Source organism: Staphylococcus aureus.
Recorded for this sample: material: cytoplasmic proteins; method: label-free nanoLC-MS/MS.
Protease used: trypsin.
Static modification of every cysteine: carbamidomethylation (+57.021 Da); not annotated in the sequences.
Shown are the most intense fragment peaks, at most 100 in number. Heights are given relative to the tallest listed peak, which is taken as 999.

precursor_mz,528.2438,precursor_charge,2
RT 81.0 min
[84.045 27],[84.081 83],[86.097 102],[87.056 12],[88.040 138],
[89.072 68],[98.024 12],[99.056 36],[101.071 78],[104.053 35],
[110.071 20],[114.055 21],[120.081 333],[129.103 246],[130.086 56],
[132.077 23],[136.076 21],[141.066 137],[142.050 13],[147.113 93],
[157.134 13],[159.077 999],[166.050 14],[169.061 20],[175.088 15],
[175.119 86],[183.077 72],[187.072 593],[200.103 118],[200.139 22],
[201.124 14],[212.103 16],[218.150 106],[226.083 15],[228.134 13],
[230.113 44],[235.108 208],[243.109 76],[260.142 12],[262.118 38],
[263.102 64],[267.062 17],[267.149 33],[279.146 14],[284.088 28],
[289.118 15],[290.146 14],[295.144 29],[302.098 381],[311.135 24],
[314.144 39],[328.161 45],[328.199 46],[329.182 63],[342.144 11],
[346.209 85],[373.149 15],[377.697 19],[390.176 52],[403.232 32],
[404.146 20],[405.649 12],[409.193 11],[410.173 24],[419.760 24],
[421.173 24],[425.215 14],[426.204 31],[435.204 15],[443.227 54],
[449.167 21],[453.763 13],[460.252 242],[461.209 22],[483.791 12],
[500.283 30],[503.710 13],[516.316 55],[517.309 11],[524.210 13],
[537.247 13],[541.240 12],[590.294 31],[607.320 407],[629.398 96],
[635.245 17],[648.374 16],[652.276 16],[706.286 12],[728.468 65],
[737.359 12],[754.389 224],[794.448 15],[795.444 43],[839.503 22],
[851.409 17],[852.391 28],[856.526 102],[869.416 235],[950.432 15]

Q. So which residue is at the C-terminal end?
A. Lysine (K).

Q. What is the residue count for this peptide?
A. 9 amino acid residues.

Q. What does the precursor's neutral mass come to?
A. 1054.473 Da. Working: subtract the proton mass 1.00728 from the m/z, then multiply by 2.

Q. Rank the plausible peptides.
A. DADFFNQAK [confident, 99%]

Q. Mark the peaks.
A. immonium Q-NH3 84.045 | immonium K-NH3 84.081 | immonium N 87.056 | a_1 88.040 | immonium Q 101.071 | immonium F 120.081 | y_1-H2O 129.103 | y_1-NH3 130.086 | y_1 147.113 | a_2 159.077 | b_2-H2O 169.061 | b_2 187.072 | internal-QA 200.103 | y_2-H2O 200.139 | y_2-NH3 201.124 | y_2 218.150 | internal-DF-CO 235.108 | internal-NQ 243.109 | internal-FN 262.118 | internal-DF 263.102 | internal-FF-CO 267.149 | b_3-H2O 284.088 | internal-FF 295.144 | b_3 302.098 | internal-NQA 314.144 | y_3-H2O 328.199 | y_3-NH3 329.182 | y_3 346.209 | y_6++ 377.697 | internal-FNQ 390.176 | internal-DFF 410.173 | a_4 421.173 | y_7-H2O++ 426.204 | y_4-NH3 443.227 | b_4 449.167 | y_4 460.252 | internal-FFNQ 537.247 | y_5-NH3 590.294 | y_5 607.320 | y_6-NH3 737.359 | y_6 754.389 | y_7-H2O 851.409 | y_7-NH3 852.391 | y_7 869.416

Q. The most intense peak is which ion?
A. Ion: a_2. m/z: 159.077. Corresponds to the first 2 residues (DA), charge 1+, minus CO.

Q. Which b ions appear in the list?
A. b2, b3 and b4.

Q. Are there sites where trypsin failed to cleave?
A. No missed cleavages.